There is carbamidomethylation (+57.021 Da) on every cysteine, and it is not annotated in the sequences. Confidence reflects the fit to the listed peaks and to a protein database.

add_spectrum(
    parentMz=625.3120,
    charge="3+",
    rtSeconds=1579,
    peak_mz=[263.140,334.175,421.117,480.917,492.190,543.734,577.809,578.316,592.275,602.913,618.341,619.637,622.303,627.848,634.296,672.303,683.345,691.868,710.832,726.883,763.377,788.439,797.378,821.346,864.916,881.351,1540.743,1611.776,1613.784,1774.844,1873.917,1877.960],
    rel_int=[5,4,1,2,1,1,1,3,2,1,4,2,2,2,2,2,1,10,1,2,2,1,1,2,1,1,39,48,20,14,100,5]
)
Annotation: b2 at 263.140 | b3 at 334.175 | precursor-NH3+++ at 619.637 | y13 at 1540.743 | y14 at 1611.776 | y15 at 1774.844 | precursor at 1873.917
Ranked matches:
  VYAKGETNHNIQQESR, 60%

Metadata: Protease for the digest: trypsin. Note that the instrument was Q Exactive.